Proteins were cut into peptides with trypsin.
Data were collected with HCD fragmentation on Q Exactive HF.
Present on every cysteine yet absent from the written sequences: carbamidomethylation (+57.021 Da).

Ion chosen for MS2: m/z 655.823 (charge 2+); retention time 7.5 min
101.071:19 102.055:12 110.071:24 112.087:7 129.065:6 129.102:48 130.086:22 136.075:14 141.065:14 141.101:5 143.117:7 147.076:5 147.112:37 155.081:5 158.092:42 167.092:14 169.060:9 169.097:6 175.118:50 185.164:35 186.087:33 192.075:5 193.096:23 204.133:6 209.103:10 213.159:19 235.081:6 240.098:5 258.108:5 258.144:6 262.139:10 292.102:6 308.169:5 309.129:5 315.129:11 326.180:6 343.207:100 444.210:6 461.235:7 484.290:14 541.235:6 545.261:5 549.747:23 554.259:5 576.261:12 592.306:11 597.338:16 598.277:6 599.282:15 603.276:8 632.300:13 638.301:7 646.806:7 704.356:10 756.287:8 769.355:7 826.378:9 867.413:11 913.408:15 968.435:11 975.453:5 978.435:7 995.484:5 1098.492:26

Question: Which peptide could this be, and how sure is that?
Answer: IVGQSGHSSDPAR (near certain)

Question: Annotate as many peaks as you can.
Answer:
343.207,y3
175.118,y1
158.092,y1-NH3
185.164,a2
186.087,internal GQ
1098.492,y11
110.071,imm. H
549.747,y11 2+
213.159,b2
101.071,imm. Q
599.282,y12 2+
913.408,y9
632.300,y6
968.435,b10
826.378,y8
112.087,imm. R-NH3
769.355,y7
541.235,y11-NH3 2+
169.097,internal PA
326.180,y3-NH3
141.101,internal PA-CO
545.261,y5

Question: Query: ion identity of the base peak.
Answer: The ion observed at m/z 343.207 is y3. It represents the last 3 residues (PAR), charge 1+.

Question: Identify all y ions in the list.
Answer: y1, y3, y5, y6, y7, y8, y9, y11 and y12.

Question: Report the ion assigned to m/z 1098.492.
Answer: The peak at m/z 1098.492 belongs to y11, i.e. the last 11 residues (GQSGHSSDPAR), charge 1+.

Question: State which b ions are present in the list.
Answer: b2 and b10.